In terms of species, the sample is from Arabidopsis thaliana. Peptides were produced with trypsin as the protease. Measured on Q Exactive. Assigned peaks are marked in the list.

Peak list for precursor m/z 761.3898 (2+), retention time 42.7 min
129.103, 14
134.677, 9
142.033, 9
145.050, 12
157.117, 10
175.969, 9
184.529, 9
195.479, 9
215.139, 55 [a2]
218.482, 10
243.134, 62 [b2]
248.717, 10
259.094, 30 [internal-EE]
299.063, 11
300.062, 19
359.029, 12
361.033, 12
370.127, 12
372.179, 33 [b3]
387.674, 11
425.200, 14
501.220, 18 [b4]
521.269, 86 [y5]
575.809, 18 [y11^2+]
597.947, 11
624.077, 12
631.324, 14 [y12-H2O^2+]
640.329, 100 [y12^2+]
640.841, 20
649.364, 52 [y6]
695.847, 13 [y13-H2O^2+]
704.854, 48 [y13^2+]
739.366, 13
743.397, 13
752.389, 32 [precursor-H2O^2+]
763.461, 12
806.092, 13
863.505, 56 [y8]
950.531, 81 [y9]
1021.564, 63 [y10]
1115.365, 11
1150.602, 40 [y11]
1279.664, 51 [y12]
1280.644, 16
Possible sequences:
1) IEEEASTLKGSTTR (99%)
Mods: none
Chemical formula: C62H108N18O26
Calculated mass: 1520.7682 Da
Precursor error: -2.1 ppm
Matched intensity: 73%
Backbone bonds with an ion: 8 of 13
Measured neutral mass: 1520.765 Da
Order taken from the database: T7-L8, G10-R14